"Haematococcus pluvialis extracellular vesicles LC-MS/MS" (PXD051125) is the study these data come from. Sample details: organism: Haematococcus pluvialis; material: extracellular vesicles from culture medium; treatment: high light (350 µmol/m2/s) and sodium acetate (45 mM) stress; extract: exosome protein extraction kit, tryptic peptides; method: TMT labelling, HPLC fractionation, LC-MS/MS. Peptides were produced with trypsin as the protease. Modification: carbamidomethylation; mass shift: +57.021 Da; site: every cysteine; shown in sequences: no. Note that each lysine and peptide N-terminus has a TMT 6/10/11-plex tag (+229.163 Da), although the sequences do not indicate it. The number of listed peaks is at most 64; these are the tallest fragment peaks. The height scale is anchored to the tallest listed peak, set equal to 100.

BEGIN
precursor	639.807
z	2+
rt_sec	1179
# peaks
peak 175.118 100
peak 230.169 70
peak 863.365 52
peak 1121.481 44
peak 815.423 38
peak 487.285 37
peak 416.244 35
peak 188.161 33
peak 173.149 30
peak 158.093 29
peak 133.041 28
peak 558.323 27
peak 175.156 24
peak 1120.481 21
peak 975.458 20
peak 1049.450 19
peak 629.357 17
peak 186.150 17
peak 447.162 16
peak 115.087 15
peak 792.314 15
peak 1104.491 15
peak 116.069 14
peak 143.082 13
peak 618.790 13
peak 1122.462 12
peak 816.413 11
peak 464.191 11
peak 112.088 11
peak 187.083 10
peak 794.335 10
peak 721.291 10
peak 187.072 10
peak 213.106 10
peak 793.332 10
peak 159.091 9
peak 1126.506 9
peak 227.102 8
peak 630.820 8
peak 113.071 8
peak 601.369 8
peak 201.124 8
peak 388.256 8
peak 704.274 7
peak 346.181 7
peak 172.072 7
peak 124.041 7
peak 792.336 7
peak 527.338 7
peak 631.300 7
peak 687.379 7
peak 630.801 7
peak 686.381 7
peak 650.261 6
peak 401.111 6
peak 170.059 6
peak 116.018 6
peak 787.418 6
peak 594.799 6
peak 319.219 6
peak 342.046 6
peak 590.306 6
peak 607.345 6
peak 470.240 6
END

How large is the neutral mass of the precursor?
Result 1277.599 Da; calc: (m/z − 1.00728) × 2.

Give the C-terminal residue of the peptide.
R (arginine).

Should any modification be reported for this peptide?
No modifications to list.

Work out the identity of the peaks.
ion	m/z
y1	175.118
y3	464.191
y6	721.291
y7	792.336
y8	863.365
b1	416.244
b2	487.285
b3	558.323
b4	629.357
b5	686.381
b6	815.423
b7	975.458
b8	1104.491
y1-NH3	158.093
y3-NH3	447.162
a1	388.256
p-H2O++	630.801
p-NH3++	631.300
internal AA-CO	115.087
internal AA	143.082
internal GE	187.072
Imm-R-NH3	112.088
Imm-C(cam)	133.041
Imm-W	159.091
intact tag	230.169

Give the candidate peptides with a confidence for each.
WAAAGECER (99%)

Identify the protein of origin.
ShKT domain-containing protein (HaLaN_17019, A0A699ZM10, Haematococcus lacustris), residues 99 to 107 (other genes whose proteins hold it: 1).

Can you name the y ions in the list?
y1, y3, y6, y7 and y8.

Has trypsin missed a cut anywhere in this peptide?
None present.